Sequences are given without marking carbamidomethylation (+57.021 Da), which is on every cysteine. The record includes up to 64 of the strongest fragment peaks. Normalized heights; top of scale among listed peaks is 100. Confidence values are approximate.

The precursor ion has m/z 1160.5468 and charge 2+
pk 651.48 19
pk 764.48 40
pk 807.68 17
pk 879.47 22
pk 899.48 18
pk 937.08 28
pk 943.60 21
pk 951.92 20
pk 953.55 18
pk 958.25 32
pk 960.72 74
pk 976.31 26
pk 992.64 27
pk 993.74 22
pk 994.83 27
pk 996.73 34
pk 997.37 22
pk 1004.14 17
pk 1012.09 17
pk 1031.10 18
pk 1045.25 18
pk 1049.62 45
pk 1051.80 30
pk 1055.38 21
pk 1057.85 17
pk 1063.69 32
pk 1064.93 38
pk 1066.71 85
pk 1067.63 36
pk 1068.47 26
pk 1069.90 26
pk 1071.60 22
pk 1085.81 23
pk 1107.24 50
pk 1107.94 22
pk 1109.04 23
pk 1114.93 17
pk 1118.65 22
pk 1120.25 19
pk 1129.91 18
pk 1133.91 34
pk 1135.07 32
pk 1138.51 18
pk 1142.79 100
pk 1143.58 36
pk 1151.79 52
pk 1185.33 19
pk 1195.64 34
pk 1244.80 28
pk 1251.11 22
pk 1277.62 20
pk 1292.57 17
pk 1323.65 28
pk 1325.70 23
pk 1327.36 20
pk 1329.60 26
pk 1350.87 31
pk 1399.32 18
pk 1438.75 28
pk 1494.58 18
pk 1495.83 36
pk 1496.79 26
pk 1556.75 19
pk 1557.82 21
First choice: STPDGTEHGDFLALDLGGTNFR (90%)
Mods: none; Elemental formula: C100H150N28O36; Precursor error: +1.0 ppm; Cleavages seen: 10 of 21; Source protein: hexokinase (HK1, A0A5F5PLX4)
Assigned peaks:
1066.71: y20++
960.72: y18++
1151.79: precursor-H2O++
764.48: y7
1495.83: y14
1063.69: y10
1323.65: y12
1438.75: y13
992.64: y9
1496.79: y14 13C
879.47: y8
997.37: b10
1557.82: b15 13C
1556.75: b15
651.48: y6

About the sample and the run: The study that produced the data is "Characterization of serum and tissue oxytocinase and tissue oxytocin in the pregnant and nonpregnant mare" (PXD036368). The sample was sourced from Equus caballus. Peptides were generated by digestion with trypsin. Run on Orbitrap Fusion. Fragment m/z values are accurate only to about 0.5.